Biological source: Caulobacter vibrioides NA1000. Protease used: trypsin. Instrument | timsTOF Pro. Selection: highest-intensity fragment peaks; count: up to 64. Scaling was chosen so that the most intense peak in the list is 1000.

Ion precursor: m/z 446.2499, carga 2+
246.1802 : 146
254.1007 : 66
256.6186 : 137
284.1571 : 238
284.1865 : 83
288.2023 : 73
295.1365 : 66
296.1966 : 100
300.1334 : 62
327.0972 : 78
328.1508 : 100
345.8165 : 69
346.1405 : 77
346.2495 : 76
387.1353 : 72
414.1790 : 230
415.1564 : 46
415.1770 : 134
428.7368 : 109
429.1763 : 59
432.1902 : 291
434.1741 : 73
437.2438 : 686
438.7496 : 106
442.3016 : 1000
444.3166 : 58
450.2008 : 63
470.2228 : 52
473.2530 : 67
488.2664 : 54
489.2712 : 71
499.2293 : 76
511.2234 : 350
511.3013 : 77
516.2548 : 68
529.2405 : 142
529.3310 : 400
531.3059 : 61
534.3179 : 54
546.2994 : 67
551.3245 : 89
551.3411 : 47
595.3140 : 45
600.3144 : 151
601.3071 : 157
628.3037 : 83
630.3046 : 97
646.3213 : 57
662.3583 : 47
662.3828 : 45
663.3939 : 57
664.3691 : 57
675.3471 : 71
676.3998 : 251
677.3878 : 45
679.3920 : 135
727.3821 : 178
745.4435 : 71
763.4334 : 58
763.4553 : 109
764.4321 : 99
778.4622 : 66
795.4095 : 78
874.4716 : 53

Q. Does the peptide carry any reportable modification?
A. No reportable modification.

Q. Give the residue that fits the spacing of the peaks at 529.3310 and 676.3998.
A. The residue mass of phenylalanine (F) is 147.0684, which matches the gap of 147.0688.

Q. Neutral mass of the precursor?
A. Evaluating 2 × (m/z − 1.00728) gives 890.485 Da.

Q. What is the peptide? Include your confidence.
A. QSFSPVVK
Confidence: 99%

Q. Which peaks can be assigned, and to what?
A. 246.1802 is y2, 296.1966 is int. PVV, 346.1405 is b3-NH3, 432.1902 is b4-H2O, 437.2438 is p-H2O(2+), 442.3016 is y4, 450.2008 is b4, 529.2405 is b5-H2O, 529.3310 is y5, 628.3037 is b6-H2O, 646.3213 is b6, 676.3998 is y6, 727.3821 is b7-H2O, 763.4334 is y7

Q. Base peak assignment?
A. Ion y4 is the peak at m/z 442.3016: the last 4 residues (PVVK), charge 1+.

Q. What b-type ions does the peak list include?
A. b4 and b6.